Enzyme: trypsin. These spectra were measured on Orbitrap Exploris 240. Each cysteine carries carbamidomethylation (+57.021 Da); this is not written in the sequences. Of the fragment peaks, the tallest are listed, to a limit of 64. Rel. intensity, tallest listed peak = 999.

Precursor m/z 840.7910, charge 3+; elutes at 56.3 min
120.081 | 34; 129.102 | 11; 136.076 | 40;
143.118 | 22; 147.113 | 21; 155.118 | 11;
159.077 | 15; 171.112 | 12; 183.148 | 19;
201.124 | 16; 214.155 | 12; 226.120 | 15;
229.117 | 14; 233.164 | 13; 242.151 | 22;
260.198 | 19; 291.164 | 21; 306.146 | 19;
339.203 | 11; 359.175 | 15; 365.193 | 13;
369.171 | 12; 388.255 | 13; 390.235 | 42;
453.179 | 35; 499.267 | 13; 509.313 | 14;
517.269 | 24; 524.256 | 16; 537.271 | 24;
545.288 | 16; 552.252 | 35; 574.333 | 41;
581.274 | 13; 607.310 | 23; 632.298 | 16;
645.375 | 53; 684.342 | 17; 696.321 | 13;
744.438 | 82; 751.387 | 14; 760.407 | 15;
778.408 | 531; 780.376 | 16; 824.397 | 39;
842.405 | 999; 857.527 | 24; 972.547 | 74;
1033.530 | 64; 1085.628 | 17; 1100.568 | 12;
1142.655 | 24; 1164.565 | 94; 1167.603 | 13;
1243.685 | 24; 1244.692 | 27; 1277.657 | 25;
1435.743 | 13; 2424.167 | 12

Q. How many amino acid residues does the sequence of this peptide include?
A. Residue count: 22.

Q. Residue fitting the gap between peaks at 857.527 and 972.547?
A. Here the gap is 115.020, a match for aspartate (D) with its residue mass of 115.027.

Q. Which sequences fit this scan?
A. LQVEHPVTEMITGLDLVAWQIK (prob. 99%)

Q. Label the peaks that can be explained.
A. 129.10 = y1-H2O | 147.11 = y1 | 214.16 = a2 | 242.15 = b2 | 260.20 = y2 | 388.26 = y3 | 499.27 = internal AWQI | 517.27 = b9++ | 574.33 = y4 | 607.31 = b5 | 645.38 = y5 | 744.44 = y6 | 760.41 = y20+++ | 857.53 = y7 | 972.55 = y8 | 1033.53 = b9 | 1085.63 = y9 | 1142.66 = y10 | 1164.57 = b10 | 1243.69 = y11 | 1244.69 = y11 isotope | 1277.66 = b11 | 1435.74 = b13